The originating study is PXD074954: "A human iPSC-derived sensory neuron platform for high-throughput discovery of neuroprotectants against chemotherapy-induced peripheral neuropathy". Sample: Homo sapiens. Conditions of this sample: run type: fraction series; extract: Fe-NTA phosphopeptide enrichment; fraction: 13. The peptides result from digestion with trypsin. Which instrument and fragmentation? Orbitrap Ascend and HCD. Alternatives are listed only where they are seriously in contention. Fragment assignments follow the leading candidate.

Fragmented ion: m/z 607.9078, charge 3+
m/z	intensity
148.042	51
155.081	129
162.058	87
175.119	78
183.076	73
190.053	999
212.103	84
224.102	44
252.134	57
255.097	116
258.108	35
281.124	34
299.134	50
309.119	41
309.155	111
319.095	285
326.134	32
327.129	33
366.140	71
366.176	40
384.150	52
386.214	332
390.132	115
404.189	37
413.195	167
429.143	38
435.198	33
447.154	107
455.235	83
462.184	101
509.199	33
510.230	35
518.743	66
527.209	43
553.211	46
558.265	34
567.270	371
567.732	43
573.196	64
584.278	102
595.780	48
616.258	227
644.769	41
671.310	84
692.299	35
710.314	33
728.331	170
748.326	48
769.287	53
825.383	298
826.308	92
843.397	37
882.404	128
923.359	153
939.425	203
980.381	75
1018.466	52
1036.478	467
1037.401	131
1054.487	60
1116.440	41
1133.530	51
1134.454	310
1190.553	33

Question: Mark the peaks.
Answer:
| m/z | ion |
|---|---|
| 175.119 | y1+ +R |
| 386.214 | y3+ +PN |
| 553.211 | y4+ +S(ph) |
| 769.287 | y6+ +SE |
| 826.308 | y7+ +G |
| 923.359 | y8+ +P |
| 462.184 | y8++ |
| 980.381 | y9+ +G |
| 1037.401 | y10+ +G |
| 1134.454 | y11+ +P |
| 567.732 | y11++ |
| 616.258 | y12++ +P |
| 644.769 | y13++ +G |
| 190.053 | b1+ +(ac)-M(ox) |
| 319.095 | b2+ +E |
| 390.132 | b3+ +A |
| 447.154 | b4+ +G |
| 455.235 | y4-H3PO4+ |
| 584.278 | y5-H3PO4+ |
| 671.310 | y6-H3PO4+ |
| 728.331 | y7-H3PO4+ |
| 825.383 | y8-H3PO4+ |
| 413.195 | y8-H3PO4++ |
| 882.404 | y9-H3PO4+ |
| 939.425 | y10-H3PO4+ |
| 1036.478 | y11-H3PO4+ |
| 1116.440 | y11-H2O+ |
| 518.743 | y11-H3PO4++ |
| 1133.530 | y12-H3PO4+ |
| 567.270 | y12-H3PO4++ |
| 1190.553 | y13-H3PO4+ |
| 595.780 | y13-H3PO4++ |
| 255.097 | b2-CH4SO+ |
| 326.134 | b3-CH4SO+ |
| 429.143 | b4-H2O+ |
| 527.209 | b6-CH4SO+ |
| 573.196 | b6-H2O+ |
| 162.058 | a1+ |
| 155.081 | internal-GP |
| 212.103 | internal-PN |
| 252.134 | internal-GPP |
| 258.108 | internal-EAG |
| 299.134 | internal-GSGP |
| 309.155 | internal-GPPG |
| 366.176 | internal-PGGPG |

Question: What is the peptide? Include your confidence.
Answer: {"(ac)-M(ox)EAGSGPPGGPGSES(ph)PNR": "99%"}

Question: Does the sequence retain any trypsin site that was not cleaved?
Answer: Zero.

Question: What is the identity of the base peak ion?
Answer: That peak, m/z 190.053, is b1+: the first residue (M), charge 1+.

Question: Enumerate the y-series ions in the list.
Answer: y1, y3, y4, y6, y7, y8, y9, y10, y11, y12 and y13.

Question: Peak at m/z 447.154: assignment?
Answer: m/z 447.154 is due to b4+, that is, the first 4 residues (MEAG), charge 1+.